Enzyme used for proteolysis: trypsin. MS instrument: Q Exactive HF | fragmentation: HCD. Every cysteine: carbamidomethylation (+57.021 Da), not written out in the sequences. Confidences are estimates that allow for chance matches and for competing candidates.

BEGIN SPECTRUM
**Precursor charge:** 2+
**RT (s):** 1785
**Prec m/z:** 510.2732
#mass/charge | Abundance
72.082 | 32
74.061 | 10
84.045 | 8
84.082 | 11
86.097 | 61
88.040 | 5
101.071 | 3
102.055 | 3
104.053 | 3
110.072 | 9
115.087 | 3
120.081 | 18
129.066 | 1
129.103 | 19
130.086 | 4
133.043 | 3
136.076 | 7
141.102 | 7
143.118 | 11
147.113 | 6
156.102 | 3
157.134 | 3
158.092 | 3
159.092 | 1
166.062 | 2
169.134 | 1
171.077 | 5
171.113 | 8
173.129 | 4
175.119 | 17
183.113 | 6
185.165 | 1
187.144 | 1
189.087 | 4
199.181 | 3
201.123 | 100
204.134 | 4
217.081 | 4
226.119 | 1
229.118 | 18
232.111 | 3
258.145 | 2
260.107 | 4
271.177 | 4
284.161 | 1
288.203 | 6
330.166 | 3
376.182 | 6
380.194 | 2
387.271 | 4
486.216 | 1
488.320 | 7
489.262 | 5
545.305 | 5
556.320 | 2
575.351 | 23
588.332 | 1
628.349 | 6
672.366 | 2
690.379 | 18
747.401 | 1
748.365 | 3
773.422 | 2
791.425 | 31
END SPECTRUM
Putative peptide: DLTDSTVLR (0.99)
Modified residues: none | Molecular formula: C42H74N12O17 | Monoisotopic mass: 1018.5295 Da | Precursor mass error: +2.3 ppm | Intensity explained: 65% | Backbone bonds with an ion: 7 of 8 | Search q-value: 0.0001 | Measured neutral mass: 1018.532 Da
Peak assignments:
y1 175.12
y2 288.20
y3 387.27
y4 488.32
y5 575.35
y6 690.38
y7 791.43
b2 229.12
b3 330.17
y1-NH3 158.09
y2-NH3 271.18
y6-H2O 672.37
y7-H2O 773.42
a1 88.04
a2 201.12
internal ST-H2O 171.08
internal ST 189.09
internal TD 217.08
immonium V 72.08
immonium T 74.06
immonium L/I 86.10